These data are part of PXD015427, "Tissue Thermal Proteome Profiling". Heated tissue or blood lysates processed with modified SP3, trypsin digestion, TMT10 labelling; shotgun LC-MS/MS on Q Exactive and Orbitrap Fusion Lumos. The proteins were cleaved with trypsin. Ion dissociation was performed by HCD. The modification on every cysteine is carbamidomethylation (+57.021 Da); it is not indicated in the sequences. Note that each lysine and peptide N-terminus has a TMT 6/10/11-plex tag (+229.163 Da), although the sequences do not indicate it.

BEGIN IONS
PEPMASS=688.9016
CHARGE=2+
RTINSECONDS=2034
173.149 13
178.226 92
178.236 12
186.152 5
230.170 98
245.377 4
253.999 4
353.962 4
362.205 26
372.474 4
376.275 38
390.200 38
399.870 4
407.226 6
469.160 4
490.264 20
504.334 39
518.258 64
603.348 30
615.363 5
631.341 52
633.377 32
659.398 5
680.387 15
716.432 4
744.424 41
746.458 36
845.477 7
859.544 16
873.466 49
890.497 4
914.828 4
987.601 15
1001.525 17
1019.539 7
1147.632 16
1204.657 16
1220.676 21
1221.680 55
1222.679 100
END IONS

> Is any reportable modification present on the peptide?
No, none to report.

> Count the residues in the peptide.
It has 7 residues.

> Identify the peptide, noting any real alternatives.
{"CQILEQK": "99%"}

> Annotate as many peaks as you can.
y1+ 376.275, y2+ 504.334, y3+ 633.377, y4+ 746.458, y5+ 859.544, y6+ 987.601, b1+ 390.200, b2+ 518.258, b3+ 631.341, b4+ 744.424, b5+ 873.466, b6+ 1001.525, y3-H2O+ 615.363, a1+ 362.205, a2+ 490.264, a3+ 603.348, a4+ 716.432, a5+ 845.477, parent-NH3++ 680.387, tag ion 230.170

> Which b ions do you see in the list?
b1, b2, b3, b4, b5 and b6.

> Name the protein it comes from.
TNF receptor-associated factor (Traf2, B5DFH7), residues 285 to 291.

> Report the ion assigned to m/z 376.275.
Assignment for m/z 376.275: y1+, i.e. the last residue (K), charge 1+.

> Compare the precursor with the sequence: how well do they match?
The error is -0.9 ppm relative to the theoretical m/z of 688.9022.